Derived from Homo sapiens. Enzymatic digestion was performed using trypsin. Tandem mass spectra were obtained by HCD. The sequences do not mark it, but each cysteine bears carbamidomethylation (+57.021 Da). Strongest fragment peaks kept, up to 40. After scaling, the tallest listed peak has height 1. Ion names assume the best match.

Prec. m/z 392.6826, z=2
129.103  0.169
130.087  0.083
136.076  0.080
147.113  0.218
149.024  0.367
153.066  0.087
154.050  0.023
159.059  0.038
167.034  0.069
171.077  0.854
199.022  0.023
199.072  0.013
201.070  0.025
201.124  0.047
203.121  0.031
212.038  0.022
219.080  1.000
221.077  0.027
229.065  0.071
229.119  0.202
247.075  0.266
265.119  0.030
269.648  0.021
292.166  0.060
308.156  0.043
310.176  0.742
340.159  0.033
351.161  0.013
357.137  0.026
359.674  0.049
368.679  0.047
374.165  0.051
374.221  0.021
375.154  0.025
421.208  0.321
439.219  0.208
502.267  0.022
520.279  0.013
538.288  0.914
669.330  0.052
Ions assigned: 129.103 is y1-18; 130.087 is y1-17; 136.076 is imm(Y); 147.113 is y1; 201.124 is internal VE-28; 219.080 is a2; 229.065 is b2-18; 229.119 is internal VE; 247.075 is b2; 269.648 is y4^2+; 292.166 is y2-18; 310.176 is y2; 421.208 is y3-18; 439.219 is y3; 520.279 is y4-18; 538.288 is y4; 669.330 is y5
Rank 1: DMVEYK (confident)
Mods: none
Elemental formula: C34H53N7O12S
Precursor error: +4.3 ppm
From protein: Afamin (AFM, P43652)
Order not shown by the fragments: none